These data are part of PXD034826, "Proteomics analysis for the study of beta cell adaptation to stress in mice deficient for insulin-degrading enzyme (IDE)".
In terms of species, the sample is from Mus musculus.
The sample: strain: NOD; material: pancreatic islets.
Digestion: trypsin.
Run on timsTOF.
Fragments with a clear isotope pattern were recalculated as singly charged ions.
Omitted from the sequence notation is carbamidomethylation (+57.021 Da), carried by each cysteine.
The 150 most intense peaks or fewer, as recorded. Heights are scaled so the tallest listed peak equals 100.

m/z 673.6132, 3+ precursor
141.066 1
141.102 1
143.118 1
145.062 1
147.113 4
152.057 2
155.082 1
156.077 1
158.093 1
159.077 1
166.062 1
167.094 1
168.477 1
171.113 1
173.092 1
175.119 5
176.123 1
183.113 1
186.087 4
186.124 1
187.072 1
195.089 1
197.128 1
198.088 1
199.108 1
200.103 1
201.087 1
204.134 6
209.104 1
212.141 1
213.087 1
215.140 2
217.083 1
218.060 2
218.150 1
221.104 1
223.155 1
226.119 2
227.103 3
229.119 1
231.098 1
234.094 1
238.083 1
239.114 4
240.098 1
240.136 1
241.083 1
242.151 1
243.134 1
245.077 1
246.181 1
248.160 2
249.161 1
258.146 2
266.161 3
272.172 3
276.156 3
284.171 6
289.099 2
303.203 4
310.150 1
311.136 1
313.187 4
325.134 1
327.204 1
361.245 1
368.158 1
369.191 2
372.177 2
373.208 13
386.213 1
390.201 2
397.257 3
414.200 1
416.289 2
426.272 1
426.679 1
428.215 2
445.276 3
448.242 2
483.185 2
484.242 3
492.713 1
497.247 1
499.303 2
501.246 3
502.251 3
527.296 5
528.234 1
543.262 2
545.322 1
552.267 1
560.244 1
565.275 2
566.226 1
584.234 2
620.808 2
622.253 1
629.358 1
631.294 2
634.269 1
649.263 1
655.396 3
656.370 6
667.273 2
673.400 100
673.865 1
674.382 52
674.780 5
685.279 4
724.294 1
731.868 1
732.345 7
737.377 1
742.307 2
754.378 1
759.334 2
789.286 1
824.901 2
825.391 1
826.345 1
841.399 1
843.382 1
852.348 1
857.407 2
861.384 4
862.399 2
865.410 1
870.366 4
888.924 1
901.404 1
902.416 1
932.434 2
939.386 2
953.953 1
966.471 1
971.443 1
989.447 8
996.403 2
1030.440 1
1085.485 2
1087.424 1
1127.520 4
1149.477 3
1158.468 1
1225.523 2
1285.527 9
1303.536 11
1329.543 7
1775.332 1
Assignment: THEDTTGQCGAETEEPEK [99%]
Monoisotopic mass: 2017.8171 Da; Mass error: +0.3 ppm; Intensity explained: 19%; From protein: A-kinase anchor protein 13 (Akap13, E9Q394); Residues: 1281-1298
Annotated peaks:
147.113 y1
276.156 y2
373.208 y3
502.251 y4
631.294 y5
732.345 y6
861.384 y7
932.434 y8
989.447 y9
1149.477 y10
826.345 y15 2+
239.114 b2
368.158 b3
483.185 b4
584.234 b5
685.279 b6
742.307 b7
870.366 b8
1087.424 b10
1158.468 b11
258.146 y2-H2O
484.242 y4-H2O
843.382 y7-H2O
971.443 y9-H2O
221.104 b2-H2O
566.226 b5-H2O
667.273 b6-H2O
724.294 b7-H2O
852.348 b8-H2O
426.679 b8-H2O 2+
289.099 CGA internal